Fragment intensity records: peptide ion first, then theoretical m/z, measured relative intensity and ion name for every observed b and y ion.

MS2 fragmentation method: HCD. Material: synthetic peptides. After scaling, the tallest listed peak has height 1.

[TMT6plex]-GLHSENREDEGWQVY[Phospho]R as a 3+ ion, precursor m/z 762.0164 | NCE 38
175.119,0.81 y1
269.171,0.15 b3++
287.192,0.18 b1
377.208,0.15 b5++
400.276,0.35 b2
418.149,0.25 y2
434.230,0.09 b6++
512.280,0.18 b7++
517.217,0.21 y3
537.335,0.25 b3
576.802,0.12 b8++
624.367,0.13 b4
634.315,1.00 b9++
645.276,0.11 y4
698.836,0.26 b10++
727.347,0.29 b11++
753.409,0.27 b5
766.320,0.30 y11++
820.387,0.29 b12++
831.355,0.15 y5
874.357,0.12 y13++
884.416,0.49 b13++
888.376,0.41 y6
933.950,0.14 b14++
1017.419,0.28 y7
1132.446,0.16 y8

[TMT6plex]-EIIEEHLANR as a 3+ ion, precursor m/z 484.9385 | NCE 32
175.119,0.18 y1
289.162,0.05 y2
305.675,0.27 y5++
359.213,0.25 b1
360.199,0.59 y3
370.196,0.05 y6++
434.717,0.01 y7++
472.297,0.62 b2
473.283,1.00 y4
490.766,0.25 b6++
491.259,0.24 y8++
547.308,0.04 b7++
547.801,0.05 y9++
582.827,0.01 b8++
585.381,0.44 b3
610.342,0.32 y5
714.424,0.60 b4
739.385,0.14 y6
843.466,0.72 b5
868.427,0.14 y7
980.525,0.02 b6
981.511,0.07 y8

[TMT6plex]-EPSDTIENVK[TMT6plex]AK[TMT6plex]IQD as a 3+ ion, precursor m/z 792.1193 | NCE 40
134.045,0.03 y1
359.213,1.00 b1
456.266,0.07 b2
580.874,0.09 y6++
658.325,0.47 b4
687.429,0.12 y8++
732.445,0.21 y4
751.951,0.10 y9++
759.372,0.19 b5
786.438,0.21 b10++
803.482,0.24 y5
808.493,0.07 y10++
821.956,0.18 b11++
859.017,0.16 y11++
872.456,0.09 b6
1001.499,0.12 b7
1008.573,0.25 y14++
1115.542,0.15 b8
1160.740,0.10 y6
1214.610,0.09 b9

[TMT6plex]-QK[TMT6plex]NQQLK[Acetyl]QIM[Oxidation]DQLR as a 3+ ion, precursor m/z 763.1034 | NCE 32
175.119,0.38 y1
288.203,0.08 y2
358.229,0.13 b1
415.268,0.19 b3++
416.262,0.87 y3
479.298,0.39 b4++
531.289,0.13 y4
543.327,1.00 b5++
599.869,0.62 b6++
678.324,0.08 y5
684.922,0.83 b7++
715.487,0.03 b2
748.951,0.93 b8++
805.493,0.23 b9++
829.530,0.07 b3
879.011,0.03 b10++
919.467,0.08 y7
936.524,0.09 b11++
957.588,0.06 b4
965.541,0.03 y13++
1057.096,0.05 b13++
1085.647,0.06 b5
1089.572,0.08 y8
1198.731,0.08 b6
1202.656,0.05 y9
1330.715,0.02 y10
1368.836,0.05 b7

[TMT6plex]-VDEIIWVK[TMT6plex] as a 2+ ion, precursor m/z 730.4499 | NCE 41
329.239,0.20 b1
376.276,0.67 y1
444.266,0.63 b2
475.344,0.34 y2
573.308,1.00 b3
661.423,0.50 y3
686.392,0.81 b4
774.508,0.23 y4
799.476,0.61 b5
887.592,0.08 y5
985.556,0.19 b6
1016.634,0.07 y6
1084.624,0.08 b7
1131.661,0.07 y7